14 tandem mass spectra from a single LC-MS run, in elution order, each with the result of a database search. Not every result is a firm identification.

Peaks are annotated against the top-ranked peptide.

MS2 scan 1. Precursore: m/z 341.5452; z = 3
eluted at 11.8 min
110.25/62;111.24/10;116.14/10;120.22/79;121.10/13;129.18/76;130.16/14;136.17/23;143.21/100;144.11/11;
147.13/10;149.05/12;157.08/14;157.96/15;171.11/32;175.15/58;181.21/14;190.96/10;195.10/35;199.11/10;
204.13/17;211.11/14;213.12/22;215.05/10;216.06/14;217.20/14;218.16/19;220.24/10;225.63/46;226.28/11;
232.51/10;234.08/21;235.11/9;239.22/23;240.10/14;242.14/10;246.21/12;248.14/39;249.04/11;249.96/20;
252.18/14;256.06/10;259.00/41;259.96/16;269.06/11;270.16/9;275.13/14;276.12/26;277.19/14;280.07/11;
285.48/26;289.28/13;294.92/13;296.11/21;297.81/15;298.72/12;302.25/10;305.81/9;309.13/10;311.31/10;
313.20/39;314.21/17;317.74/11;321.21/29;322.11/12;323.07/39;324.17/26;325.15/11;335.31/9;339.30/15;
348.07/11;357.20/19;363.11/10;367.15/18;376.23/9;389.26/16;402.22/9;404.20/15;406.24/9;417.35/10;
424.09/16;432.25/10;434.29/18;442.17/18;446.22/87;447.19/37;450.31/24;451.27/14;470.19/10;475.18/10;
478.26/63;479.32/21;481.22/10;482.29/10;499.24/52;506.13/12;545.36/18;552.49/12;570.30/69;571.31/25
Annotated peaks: y1 +R (175.15) | y2 +T (276.12) | y3 +L (389.26) | y4 +G (446.22) | y5 +V (545.36) | b3^2 +RLA (171.11) | b4 +H (478.26) | a1 (129.18) | a3 (313.20) | imm(H) (110.25) | b4+i (479.32)
Sequences that fit:
1. RLAHVGLTR: 0.80

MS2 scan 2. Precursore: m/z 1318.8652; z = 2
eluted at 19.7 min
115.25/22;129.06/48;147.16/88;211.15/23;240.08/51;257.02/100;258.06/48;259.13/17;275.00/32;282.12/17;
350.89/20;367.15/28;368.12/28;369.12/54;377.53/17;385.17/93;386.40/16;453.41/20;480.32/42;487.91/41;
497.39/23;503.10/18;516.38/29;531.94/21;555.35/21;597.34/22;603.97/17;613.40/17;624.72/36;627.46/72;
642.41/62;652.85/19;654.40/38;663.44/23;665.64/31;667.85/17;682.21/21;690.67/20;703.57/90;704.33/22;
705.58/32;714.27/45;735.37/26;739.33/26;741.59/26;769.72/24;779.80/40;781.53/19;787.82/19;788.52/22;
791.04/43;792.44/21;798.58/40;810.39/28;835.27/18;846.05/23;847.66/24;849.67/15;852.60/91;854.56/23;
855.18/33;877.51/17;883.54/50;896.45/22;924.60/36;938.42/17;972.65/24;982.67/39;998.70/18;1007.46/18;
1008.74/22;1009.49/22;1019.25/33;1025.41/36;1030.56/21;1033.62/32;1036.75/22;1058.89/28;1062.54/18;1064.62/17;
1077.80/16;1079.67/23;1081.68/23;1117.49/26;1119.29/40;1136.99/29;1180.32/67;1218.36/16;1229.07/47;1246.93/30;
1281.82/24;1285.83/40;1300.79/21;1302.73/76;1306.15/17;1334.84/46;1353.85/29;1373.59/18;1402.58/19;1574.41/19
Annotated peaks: nothing assigned
Sequences that fit: unassigned

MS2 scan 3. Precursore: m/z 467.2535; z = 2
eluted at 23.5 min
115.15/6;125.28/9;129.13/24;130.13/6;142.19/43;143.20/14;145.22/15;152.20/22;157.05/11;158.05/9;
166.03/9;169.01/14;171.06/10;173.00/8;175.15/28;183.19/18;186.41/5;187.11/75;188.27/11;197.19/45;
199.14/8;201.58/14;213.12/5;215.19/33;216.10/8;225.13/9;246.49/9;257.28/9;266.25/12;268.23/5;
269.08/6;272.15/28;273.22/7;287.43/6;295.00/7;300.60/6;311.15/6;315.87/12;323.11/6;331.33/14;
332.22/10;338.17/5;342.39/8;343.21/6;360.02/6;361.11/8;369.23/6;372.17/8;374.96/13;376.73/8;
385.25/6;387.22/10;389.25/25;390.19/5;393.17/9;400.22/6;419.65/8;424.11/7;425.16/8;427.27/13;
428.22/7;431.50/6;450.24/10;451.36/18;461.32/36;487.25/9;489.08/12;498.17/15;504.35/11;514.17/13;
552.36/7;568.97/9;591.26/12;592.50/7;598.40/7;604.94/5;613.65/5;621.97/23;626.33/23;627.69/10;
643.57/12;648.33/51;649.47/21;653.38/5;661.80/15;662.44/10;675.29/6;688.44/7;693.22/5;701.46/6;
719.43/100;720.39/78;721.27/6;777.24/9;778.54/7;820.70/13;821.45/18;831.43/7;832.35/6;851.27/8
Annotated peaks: y1 +R (175.15) | y3 +TL (389.25) | y4 +D (504.35) | y5 +S (591.26) | y6 +G (648.33) | y7 +A (719.43) | b2 +LT (215.19) | y4-NH3 (487.25) | y7-H2O (701.46) | b2-H2O (197.19) | b3-H2O (268.23) | a2 (187.11) | y3+i (390.19) | y6+i (649.47)
Sequences that fit:
1. LTAGSDTLR: 0.99
Mass error: -0.3 ppm

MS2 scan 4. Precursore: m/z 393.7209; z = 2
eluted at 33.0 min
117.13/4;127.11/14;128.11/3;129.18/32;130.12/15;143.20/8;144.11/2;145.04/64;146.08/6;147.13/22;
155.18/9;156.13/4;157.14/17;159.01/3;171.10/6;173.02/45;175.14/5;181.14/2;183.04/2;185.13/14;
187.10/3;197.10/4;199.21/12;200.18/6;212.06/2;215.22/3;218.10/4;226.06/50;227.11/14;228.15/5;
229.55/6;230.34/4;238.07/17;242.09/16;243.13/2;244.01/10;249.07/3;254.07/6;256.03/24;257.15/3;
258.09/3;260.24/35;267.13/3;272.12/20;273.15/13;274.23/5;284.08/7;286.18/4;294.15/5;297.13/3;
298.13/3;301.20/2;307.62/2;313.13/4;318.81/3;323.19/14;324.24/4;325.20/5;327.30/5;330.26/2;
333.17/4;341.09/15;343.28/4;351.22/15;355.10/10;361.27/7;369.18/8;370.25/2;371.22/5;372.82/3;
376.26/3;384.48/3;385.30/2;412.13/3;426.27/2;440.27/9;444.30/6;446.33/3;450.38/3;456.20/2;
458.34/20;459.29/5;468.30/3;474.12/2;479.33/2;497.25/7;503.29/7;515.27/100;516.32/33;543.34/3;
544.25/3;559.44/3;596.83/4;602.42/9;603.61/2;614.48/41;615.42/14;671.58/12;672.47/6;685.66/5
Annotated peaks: nothing assigned
Sequences that fit: unidentified

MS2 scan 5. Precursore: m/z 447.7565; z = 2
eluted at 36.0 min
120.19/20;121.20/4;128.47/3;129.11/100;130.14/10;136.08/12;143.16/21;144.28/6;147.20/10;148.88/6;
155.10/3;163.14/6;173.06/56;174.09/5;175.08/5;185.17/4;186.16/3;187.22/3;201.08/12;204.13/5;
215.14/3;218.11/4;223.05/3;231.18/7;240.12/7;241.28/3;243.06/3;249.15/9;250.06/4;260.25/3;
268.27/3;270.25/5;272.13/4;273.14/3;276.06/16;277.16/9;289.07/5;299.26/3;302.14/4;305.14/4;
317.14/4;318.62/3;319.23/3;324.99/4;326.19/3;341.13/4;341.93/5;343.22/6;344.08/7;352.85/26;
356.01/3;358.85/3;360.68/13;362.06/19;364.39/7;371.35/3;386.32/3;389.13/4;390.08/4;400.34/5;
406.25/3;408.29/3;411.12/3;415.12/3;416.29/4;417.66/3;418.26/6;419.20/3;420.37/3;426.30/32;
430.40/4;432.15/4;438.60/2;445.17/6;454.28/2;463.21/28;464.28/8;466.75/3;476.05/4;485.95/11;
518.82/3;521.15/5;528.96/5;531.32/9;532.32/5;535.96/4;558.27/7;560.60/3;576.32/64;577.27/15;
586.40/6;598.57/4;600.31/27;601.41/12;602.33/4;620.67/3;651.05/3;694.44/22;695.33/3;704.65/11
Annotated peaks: nothing assigned
Sequences that fit: none found

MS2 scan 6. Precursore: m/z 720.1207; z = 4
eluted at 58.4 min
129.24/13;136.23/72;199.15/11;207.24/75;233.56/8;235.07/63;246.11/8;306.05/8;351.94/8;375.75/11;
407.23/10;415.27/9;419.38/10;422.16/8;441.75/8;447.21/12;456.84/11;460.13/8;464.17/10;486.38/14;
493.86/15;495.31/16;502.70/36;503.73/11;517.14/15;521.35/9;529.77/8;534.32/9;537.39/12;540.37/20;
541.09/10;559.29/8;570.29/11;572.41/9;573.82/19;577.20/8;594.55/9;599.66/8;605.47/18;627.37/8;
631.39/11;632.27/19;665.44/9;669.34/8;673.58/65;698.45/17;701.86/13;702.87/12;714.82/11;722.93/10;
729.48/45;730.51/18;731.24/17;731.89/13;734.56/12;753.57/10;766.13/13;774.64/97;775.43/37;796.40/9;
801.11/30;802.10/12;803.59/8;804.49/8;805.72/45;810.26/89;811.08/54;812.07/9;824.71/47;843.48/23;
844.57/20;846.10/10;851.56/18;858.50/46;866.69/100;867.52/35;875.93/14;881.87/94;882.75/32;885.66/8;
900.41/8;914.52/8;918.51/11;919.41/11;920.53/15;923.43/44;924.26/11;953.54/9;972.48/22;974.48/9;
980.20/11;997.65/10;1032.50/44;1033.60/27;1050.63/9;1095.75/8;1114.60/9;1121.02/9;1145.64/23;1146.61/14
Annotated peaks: nothing assigned
Sequences that fit: unidentified

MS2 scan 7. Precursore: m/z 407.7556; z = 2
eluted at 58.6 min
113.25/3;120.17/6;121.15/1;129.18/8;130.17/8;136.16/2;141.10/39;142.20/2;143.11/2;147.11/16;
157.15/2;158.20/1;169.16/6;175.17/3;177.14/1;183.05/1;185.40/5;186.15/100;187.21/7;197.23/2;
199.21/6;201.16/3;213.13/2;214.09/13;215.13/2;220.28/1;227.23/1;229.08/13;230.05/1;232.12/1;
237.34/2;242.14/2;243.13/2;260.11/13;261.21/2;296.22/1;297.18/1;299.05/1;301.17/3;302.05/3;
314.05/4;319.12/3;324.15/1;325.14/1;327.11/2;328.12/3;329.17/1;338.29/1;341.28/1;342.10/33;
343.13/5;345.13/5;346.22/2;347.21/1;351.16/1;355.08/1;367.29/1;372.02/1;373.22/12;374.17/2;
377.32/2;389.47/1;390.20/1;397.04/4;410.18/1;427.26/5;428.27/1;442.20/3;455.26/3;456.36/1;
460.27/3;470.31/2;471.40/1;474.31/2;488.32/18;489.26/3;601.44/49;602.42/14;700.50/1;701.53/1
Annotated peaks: y1 +K (147.11) | y2 +L (260.11) | y3 +L (373.22) | y4 +D (488.32) | b2 +VI (213.13) | b4 +ND (442.20) | y1-H2O (129.18) | y2-H2O (242.14) | y3+i (374.17) | y4+i (489.26)
Sequences that fit:
1. VINDLLK: 0.60

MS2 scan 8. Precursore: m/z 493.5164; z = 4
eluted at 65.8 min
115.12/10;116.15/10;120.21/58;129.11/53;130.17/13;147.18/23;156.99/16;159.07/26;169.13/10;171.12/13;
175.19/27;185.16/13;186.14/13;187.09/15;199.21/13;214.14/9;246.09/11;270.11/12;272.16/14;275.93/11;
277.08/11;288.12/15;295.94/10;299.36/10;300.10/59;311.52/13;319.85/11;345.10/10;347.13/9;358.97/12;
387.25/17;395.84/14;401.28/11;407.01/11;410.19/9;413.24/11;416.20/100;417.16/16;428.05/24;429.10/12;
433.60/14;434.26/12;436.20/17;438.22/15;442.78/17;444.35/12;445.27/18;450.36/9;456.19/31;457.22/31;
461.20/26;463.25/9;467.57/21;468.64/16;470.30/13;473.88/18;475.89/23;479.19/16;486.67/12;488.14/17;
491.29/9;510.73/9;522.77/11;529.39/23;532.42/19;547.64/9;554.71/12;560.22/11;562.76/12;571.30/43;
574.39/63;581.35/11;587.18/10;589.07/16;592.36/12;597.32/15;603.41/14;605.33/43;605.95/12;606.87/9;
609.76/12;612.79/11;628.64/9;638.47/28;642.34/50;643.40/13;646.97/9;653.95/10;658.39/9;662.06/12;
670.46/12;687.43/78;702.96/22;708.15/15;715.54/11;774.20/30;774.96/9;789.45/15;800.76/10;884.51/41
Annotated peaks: y1 +R (175.19) | y3 +PD (387.25) | y4 +T (488.14) | y5 +D (603.41) | y8 +PAL (884.51) | b2 +RI (270.11) | b3 +W (456.19) | b4 +D (571.30) | b5 +A (642.34) | b6 +F (789.45) | b11^2 (628.64) | b12^3 +L (457.22) | a1 (129.11) | imm(F) (120.21) | imm(W) (159.07) | b5+i (643.40)
Sequences that fit:
1. RIWDAFLGKPALDTPDR: 0.95
Mass error: -0.5 ppm

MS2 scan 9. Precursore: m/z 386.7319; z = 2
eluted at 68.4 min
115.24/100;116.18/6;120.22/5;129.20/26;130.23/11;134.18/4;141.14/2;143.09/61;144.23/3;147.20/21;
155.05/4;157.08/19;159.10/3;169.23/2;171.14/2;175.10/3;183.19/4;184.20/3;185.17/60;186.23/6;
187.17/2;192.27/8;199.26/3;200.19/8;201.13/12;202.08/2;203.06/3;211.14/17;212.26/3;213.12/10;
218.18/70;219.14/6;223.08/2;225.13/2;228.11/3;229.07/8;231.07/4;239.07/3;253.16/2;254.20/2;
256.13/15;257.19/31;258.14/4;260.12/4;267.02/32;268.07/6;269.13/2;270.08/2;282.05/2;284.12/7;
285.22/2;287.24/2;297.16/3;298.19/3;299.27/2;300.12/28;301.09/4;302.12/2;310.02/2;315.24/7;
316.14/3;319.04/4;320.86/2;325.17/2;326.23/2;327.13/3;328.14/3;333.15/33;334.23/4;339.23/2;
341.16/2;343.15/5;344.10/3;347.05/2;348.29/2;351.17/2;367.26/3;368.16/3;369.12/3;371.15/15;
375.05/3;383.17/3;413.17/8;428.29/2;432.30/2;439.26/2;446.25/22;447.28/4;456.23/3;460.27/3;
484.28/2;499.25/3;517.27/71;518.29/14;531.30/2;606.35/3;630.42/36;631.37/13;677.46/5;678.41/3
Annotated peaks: y1 +K (147.20) | y2 +L (260.12) | y4 +EG (446.25) | y5 +A (517.27) | y6 +I (630.42) | b2 +AA (143.09) | b3 +I (256.13) | b4 +A (327.13) | b5 +E (456.23) | y1-H2O (129.20) | y3-NH3 (300.12) | y5-H2O (499.25) | y4+i (447.28) | y5+i (518.29) | y6+i (631.37)
Sequences that fit:
1. AAIAEGLK: 0.95
Mass error: +0.2 ppm

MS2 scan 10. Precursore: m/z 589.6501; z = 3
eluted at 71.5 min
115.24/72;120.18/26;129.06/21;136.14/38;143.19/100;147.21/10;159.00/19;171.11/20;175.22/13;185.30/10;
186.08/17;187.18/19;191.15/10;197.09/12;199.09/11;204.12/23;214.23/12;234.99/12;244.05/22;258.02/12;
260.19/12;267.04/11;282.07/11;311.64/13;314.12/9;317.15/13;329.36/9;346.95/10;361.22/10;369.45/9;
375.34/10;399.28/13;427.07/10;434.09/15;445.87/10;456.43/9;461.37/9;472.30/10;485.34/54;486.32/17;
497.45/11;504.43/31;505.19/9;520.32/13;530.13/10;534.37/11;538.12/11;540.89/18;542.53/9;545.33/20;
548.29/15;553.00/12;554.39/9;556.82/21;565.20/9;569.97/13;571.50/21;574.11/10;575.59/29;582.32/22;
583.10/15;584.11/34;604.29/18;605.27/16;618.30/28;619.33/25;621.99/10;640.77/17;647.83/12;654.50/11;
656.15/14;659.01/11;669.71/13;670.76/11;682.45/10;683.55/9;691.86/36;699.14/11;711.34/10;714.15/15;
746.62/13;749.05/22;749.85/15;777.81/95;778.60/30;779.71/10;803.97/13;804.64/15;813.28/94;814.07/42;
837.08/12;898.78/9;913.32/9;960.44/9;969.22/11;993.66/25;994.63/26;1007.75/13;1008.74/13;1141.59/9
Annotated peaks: nothing assigned
Sequences that fit: no confident match

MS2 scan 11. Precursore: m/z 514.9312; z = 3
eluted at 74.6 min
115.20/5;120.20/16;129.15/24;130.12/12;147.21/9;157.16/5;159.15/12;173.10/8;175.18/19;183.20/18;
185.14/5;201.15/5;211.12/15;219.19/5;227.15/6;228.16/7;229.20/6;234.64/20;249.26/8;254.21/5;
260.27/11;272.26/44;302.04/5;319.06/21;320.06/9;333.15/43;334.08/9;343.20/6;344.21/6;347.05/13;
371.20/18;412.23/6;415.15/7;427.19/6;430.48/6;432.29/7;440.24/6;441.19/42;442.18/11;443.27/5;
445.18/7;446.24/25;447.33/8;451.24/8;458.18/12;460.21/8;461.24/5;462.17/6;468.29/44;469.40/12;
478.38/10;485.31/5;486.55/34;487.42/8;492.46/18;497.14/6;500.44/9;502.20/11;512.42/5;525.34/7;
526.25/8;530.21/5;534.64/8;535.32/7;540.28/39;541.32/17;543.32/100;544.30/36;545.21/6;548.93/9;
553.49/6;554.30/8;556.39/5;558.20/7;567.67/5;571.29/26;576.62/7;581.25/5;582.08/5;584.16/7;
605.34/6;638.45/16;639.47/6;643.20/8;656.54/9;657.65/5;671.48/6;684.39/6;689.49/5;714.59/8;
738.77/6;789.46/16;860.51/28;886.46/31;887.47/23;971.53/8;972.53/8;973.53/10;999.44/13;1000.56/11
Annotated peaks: nothing assigned
Sequences that fit: unassigned

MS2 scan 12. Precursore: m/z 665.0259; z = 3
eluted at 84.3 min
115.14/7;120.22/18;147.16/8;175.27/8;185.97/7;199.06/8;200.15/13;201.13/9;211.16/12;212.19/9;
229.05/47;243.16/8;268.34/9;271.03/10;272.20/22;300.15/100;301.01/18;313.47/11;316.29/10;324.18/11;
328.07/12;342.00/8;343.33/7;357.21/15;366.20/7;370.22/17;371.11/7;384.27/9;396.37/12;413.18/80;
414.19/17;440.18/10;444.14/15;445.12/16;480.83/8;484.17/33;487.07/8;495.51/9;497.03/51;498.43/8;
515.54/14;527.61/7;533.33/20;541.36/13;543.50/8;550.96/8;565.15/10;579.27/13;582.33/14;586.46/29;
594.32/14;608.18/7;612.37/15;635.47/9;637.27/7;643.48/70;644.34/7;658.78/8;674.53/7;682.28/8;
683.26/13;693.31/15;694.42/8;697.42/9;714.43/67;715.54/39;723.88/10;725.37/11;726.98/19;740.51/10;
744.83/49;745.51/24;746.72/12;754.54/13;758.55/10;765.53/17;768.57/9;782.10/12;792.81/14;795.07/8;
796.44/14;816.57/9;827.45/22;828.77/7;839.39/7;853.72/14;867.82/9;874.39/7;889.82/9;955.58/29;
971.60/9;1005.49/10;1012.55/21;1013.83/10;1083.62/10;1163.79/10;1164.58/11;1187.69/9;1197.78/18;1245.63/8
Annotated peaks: nothing assigned
Sequences that fit: unassigned

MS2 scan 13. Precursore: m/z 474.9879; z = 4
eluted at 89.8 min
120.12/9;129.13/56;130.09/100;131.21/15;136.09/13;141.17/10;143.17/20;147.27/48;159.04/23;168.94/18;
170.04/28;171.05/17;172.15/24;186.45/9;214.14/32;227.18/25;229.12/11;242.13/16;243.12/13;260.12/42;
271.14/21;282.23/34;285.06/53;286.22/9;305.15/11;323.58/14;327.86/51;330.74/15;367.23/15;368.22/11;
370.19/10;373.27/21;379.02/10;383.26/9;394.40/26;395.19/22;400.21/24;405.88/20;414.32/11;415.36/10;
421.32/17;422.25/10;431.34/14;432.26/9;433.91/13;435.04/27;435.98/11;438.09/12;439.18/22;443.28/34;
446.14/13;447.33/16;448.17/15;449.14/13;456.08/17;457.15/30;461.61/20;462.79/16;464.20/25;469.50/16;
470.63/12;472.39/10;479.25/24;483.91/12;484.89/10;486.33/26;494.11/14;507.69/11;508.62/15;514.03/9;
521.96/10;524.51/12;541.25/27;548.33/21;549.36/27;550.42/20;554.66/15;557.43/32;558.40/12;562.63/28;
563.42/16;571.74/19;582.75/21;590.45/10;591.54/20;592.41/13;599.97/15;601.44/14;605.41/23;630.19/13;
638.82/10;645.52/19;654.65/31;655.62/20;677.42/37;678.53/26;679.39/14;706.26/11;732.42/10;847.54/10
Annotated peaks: nothing assigned
Sequences that fit: no reliable match

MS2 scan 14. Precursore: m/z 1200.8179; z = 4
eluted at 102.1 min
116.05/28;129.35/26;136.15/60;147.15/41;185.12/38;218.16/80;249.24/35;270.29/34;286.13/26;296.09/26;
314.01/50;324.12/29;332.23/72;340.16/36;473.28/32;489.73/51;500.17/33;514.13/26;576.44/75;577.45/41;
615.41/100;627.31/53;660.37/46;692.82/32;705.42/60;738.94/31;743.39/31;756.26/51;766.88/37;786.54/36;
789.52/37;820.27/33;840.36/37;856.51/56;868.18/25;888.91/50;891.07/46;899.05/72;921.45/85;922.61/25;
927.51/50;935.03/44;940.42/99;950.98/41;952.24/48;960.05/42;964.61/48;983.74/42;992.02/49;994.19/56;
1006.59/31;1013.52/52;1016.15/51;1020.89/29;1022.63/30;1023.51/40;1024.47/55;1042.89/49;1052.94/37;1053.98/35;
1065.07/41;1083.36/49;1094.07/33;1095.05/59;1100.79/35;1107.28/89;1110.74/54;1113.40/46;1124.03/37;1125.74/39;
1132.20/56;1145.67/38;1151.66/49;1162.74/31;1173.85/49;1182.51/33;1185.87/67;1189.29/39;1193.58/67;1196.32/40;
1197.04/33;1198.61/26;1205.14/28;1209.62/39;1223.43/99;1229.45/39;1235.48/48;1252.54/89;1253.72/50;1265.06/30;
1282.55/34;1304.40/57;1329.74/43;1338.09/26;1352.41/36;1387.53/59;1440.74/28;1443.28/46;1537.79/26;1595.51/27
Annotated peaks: nothing assigned
Sequences that fit: none found

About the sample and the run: Origin (species): Methylorubrum extorquens PA1. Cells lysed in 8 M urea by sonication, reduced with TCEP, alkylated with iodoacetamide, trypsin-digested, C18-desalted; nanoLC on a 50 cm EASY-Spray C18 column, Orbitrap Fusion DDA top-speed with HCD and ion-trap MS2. The sample: strain: PA1; material: bacterial cells. The proteins had been digested by trypsin. Acquisition: HCD on Orbitrap Fusion. MS2 resolution: low (0.5 m/z tolerance).